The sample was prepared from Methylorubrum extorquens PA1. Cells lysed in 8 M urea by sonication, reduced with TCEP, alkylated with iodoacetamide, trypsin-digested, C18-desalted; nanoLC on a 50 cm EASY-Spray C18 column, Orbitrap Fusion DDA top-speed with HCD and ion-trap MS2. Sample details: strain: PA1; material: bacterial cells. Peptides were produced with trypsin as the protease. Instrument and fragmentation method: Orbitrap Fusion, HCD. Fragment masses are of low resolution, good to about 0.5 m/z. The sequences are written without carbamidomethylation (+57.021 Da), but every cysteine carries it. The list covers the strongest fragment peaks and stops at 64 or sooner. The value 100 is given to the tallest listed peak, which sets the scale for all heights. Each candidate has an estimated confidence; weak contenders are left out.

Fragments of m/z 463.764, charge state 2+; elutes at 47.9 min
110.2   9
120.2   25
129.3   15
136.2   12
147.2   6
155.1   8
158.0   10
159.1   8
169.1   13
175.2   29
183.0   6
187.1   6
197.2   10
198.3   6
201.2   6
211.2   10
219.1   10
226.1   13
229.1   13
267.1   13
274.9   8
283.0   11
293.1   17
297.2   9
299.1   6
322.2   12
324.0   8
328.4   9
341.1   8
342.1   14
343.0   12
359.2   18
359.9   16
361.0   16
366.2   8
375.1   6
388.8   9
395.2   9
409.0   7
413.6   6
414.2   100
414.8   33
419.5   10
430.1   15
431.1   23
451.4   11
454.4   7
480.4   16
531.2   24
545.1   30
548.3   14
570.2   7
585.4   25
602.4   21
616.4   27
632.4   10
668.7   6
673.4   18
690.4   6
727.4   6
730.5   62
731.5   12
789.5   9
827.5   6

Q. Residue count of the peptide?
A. Number of residues: 9.

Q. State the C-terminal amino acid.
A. The residue is arginine (R).

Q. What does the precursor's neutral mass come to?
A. 925.513 Da, calculated as (m/z − 1.00728) × 2.

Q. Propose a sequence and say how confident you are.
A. VPGAAGLWR - secure

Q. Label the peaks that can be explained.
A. {"y8++": 414.2, "y7+": 730.5, "y1+": 175.2, "y5-NH3+": 585.4, "y5+": 602.4, "y6+": 673.4, "a2+": 169.1, "y7+ isotope": 731.5, "b2+": 197.2, "y8+": 827.5}

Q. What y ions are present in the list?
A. y1, y5, y6, y7 and y8.

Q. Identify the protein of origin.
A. histidine kinase (KEC54_09565, A0AAX3WLS2), residues 910 to 918 (not unique: other genes encoding it, 1).